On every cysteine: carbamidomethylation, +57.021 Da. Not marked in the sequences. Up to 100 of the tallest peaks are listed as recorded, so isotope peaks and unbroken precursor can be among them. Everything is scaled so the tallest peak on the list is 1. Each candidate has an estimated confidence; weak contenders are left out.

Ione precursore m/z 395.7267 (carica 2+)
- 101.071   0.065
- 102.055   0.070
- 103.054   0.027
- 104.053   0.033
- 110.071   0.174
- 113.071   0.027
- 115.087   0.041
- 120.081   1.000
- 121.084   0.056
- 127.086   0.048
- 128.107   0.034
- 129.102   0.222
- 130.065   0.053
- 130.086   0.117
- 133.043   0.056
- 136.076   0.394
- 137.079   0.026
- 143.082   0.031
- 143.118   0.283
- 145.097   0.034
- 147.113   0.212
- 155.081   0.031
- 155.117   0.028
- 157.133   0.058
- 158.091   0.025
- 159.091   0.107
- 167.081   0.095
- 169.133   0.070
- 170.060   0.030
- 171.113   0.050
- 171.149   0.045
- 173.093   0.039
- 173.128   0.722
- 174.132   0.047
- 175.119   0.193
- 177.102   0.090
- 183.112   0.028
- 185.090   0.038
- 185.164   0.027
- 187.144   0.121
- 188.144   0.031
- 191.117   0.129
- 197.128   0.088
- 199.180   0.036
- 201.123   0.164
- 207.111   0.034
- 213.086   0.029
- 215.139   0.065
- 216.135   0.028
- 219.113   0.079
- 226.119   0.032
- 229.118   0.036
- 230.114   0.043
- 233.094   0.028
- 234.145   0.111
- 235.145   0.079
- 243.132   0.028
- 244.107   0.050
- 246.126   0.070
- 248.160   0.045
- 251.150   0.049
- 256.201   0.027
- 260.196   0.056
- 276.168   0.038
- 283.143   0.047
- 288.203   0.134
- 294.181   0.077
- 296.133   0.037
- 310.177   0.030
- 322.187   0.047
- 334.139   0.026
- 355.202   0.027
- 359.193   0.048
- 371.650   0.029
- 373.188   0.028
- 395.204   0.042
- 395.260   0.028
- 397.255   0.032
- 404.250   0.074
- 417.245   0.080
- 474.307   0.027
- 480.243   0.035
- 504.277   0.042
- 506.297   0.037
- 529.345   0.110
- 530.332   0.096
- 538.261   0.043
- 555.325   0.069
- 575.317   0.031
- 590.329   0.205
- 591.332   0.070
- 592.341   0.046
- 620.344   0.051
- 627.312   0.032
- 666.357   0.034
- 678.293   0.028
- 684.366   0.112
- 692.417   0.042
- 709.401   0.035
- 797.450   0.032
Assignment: TVWGLSK [more likely than not, 80%]
Annotation: a2+ 173.128; y1-H2O+ 129.102; y1+ 147.113; y5+ 590.329; b2+ 201.123; y1-NH3+ 130.086; y2+ 234.145; immonium W 159.091; y4+ 404.250; y5+ 13C 591.332; a2+ 13C 174.132; y5+ 13C2 592.341; b2-H2O+ 183.112; y2-H2O+ 216.135
Probably co-isolated: FAATIESAHLK (3+), giving b2+ 219.113; y2+ 260.196; y3+ 397.255; b5+ 504.277; y5+ 555.325; y6+ 684.366; y7+ 797.450

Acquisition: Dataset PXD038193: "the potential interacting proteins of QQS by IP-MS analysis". The sample derives from Arabidopsis thaliana. Sample details: material: anthers; time: flower stage 12-15; genotype: QQS overexpression (35S:QQS-GFP); extract: anti-GFP immunoprecipitation. Digestion of the proteins employed trypsin. Tandem mass spectra were obtained on LTQ by means of HCD fragmentation.